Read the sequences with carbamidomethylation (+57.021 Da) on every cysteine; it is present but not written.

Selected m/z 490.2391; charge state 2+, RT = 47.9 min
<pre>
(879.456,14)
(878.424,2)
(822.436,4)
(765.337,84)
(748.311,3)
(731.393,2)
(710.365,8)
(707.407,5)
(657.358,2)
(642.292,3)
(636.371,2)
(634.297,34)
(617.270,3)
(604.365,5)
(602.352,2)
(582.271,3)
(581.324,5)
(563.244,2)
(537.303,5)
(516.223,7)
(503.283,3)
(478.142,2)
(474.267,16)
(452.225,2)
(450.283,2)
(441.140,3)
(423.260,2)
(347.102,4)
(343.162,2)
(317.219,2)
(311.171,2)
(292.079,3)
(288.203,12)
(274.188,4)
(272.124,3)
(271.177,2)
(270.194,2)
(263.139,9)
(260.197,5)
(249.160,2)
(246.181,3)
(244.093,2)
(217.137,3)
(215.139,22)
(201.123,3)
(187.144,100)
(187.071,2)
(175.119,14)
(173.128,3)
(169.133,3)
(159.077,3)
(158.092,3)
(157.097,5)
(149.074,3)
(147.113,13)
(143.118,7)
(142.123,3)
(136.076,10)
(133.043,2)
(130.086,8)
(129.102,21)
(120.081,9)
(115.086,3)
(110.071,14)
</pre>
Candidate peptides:
- TIMCGELR (0.99)
Mods: only the fixed ones
Molecular formula: C39H70N12O13S2
Monoisotopic mass: 978.4627 Da
Mass error: +1.0 ppm
Intensity explained: 58%
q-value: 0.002
Observed mass: 978.464 Da
Residues whose order the peaks leave open: G5-E6
Labelled peaks: 175.119 is y1 +R, 288.203 is y2 +L, 474.267 is y4 +GE, 634.297 is y5 +C, 765.337 is y6 +M, 878.424 is y7 +I, 215.139 is b2 +TI, 158.092 is y1-NH3, 270.194 is y2-H2O, 271.177 is y2-NH3, 617.270 is y5-NH3, 748.311 is y6-NH3, 187.144 is a2, 159.077 is GE-CO internal, 187.071 is GE internal, 292.079 is MC internal, 347.102 is CGE internal, 478.142 is MCGE internal, 133.043 is imm. C(cam)

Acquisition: The proteins were cleaved with trypsin. The spectra come from Orbitrap Exploris 480, and fragmentation was by HCD.